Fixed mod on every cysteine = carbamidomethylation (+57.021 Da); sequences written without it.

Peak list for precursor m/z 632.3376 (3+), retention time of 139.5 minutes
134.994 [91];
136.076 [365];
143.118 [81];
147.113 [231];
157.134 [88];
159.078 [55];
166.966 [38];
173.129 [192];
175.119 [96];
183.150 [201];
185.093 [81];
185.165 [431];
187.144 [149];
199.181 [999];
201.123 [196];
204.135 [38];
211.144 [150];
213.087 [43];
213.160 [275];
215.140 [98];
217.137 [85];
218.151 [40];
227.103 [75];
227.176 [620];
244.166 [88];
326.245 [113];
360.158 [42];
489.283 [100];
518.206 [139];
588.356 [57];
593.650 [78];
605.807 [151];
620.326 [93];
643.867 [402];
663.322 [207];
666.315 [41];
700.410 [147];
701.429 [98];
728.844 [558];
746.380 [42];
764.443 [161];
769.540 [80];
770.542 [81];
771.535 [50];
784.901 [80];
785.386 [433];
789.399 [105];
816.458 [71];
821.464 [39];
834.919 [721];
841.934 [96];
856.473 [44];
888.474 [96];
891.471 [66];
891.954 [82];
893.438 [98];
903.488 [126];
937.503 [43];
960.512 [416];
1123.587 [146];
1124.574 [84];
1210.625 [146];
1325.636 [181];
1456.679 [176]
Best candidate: IIVIMDSYGSDLVERGK
Chance of being right: 0.99
Mods: none
Molecular formula: C83H139N21O27S
Calculated monoisotopic mass: 1893.9870 Da
Precursor mass error: +2.1 ppm
Matched intensity: 63%
Cleavages seen: 15 of 16
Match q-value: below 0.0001
Source protein: Long-chain-fatty-acid--CoA ligase 1 (Acsl1, P41216)
Location: 224-240
Protein's organism: Mus musculus
Neutral mass: 1893.991 Da
Residues whose order the peaks leave open: E14-R15
Ion assignments: 147.113 y1, 204.135 y2, 489.283 y4, 588.356 y5, 701.429 y6, 816.458 y7, 903.488 y8, 960.512 y9, 1123.587 y10, 1210.625 y11, 605.807 y11(2+), 1325.636 y12, 663.322 y12(2+), 1456.679 y13, 728.844 y13(2+), 785.386 y14(2+), 834.919 y15(2+), 891.471 y16(2+), 227.176 b2, 326.245 b3, 199.181 a2, 185.165 internal IV-CO, 213.160 internal IV, 360.158 internal IMD, 136.076 imm Y

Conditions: Sample origin: Mus musculus. Conditions of this sample: material: primary hepatocytes; genotype: liver-specific Cluh knockout. Digestion protease: trypsin. Instrument and fragmentation method: Q Exactive, HCD.